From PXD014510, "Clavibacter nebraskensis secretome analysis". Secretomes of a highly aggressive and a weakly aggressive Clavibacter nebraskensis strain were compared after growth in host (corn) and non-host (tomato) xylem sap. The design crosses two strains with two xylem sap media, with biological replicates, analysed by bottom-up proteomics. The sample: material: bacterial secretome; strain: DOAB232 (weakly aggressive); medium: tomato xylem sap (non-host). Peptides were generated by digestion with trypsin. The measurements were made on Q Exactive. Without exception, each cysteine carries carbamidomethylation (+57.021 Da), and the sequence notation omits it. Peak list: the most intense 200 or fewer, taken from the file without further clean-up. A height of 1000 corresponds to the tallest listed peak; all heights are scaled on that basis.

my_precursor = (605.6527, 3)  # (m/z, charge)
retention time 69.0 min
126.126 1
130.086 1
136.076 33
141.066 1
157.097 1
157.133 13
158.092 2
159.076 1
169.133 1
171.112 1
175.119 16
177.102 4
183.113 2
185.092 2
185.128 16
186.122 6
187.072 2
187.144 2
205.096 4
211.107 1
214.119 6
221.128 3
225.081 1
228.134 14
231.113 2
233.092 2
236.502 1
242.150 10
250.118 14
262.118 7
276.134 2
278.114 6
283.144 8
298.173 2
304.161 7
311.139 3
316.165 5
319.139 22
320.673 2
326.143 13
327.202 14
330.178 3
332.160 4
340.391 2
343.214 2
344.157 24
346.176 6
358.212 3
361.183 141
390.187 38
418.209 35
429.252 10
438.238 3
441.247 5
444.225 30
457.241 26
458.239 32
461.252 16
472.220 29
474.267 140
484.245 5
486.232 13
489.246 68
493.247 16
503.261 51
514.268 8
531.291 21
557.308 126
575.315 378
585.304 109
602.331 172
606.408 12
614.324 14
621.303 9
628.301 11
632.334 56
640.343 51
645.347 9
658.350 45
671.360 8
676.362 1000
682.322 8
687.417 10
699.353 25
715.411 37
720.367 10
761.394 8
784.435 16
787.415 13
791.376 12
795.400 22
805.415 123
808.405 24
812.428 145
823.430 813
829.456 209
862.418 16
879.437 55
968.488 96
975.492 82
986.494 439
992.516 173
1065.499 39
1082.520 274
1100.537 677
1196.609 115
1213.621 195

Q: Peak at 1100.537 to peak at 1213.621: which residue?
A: The two peaks differ by 113.084; this matches leucine or isoleucine (L/I), residue mass 113.084.

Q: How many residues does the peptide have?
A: Peptide length = 16 residues.

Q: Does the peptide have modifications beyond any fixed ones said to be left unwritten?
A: None.

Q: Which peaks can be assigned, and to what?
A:
  175.119 y1 +R
  304.161 y2 +E
  361.183 y3 +G
  474.267 y4 +L
  575.315 y5 +T
  676.362 y6 +T
  823.430 y7 +F
  986.494 y8 +Y
  1100.537 y9 +N
  1213.621 y10 +L
  185.128 b2 +IA
  242.150 b3 +G
  503.261 b5 +FN
  602.331 b6 +V
  715.411 b7 +L
  829.456 b8 +N
  992.516 b9 +Y
  158.092 y1-NH3
  344.157 y3-NH3
  457.241 y4-NH3
  557.308 y5-H2O
  658.350 y6-H2O
  805.415 y7-H2O
  968.488 y8-H2O
  1082.520 y9-H2O
  486.232 b5-NH3
  585.304 b6-NH3
  812.428 b8-NH3
  975.492 b9-NH3
  157.133 a2
  687.417 a7
  159.076 internal GE-CO
  171.112 internal LG
  177.102 internal GF-CO
  186.122 internal NV-CO
  187.072 internal GE
  205.096 internal GF
  214.119 internal NV
  228.134 internal LN
  250.118 internal NY-CO
  262.118 internal FN
  276.134 internal AGF
  278.114 internal NY
  283.144 internal YF-CO
  311.139 internal YF
  319.139 internal GFN
  327.202 internal NVL
  418.209 internal GFNV
  441.247 internal NVLN
  136.076 imm. Y

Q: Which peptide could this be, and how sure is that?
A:
1) IAGFNVLNYFTTLGER (0.99)

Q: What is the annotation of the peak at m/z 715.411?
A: m/z 715.411 is identified as b7, representing the first 7 residues (IAGFNVL), charge 1+.

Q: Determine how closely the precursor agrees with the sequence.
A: The mass error is 0.0 ppm, as the calculated m/z is 605.6527.

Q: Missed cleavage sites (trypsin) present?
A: Missed cleavages: none.

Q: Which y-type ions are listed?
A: y1, y2, y3, y4, y5, y6, y7, y8, y9 and y10.